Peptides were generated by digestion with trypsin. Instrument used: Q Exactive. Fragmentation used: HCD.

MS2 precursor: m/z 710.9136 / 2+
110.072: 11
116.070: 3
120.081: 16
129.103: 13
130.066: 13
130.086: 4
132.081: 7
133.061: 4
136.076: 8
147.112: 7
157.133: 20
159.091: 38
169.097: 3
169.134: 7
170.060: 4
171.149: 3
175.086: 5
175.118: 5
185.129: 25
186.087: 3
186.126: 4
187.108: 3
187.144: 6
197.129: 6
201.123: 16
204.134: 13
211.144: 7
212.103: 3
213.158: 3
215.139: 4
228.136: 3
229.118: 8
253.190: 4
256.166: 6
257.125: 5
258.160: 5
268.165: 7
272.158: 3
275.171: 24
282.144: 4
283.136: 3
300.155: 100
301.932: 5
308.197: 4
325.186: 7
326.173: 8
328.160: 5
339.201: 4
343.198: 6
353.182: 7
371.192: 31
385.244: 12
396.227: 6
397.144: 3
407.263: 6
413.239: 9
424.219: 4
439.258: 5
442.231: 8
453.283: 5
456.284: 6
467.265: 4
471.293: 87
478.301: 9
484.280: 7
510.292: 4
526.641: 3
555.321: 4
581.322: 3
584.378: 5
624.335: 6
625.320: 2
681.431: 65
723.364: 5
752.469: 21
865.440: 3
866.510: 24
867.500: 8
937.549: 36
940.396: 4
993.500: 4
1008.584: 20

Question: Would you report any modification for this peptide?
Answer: No, nothing to report.

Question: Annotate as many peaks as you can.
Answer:
m/z 300.155: b3
m/z 471.293: y5
m/z 681.431: y7
m/z 937.549: y10
m/z 371.192: int. ADLA
m/z 185.129: b2
m/z 866.510: y9
m/z 275.171: y3
m/z 752.469: y8
m/z 1008.584: y11
m/z 157.133: a2
m/z 201.123: int. DL-CO
m/z 204.134: y2
m/z 129.103: y1-H2O
m/z 385.244: a4
m/z 478.301: int. PLPVA
m/z 413.239: b4
m/z 229.118: int. DL
m/z 268.165: int. PVA
m/z 211.144: int. PL
m/z 484.280: b5
m/z 325.186: int. PVAG
m/z 147.112: y1
m/z 169.134: int. PV-CO
m/z 256.166: int. LAA
m/z 456.284: a5
m/z 197.129: int. PV
m/z 407.263: int. PLPV
m/z 396.227: int. NAPL
m/z 723.364: b8-NH3
m/z 257.125: int. AAN
m/z 584.378: y6
m/z 328.160: int. AANA
m/z 555.321: b6
m/z 308.197: int. PLP
m/z 282.144: b3-H2O
m/z 130.086: y1-NH3
m/z 169.097: int. AP
m/z 187.108: y2-NH3
m/z 186.087: int. AN
m/z 272.158: a3
m/z 228.136: int. VAG

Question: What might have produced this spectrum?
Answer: LADLAANAPLPVAGK
Confidence: firm, 99%
Competing matches: none

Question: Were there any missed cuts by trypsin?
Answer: No, none.

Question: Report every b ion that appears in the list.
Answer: b2, b3, b4, b5 and b6.

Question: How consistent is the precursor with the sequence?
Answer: +2.9 ppm, based on a calculated m/z of 710.9116.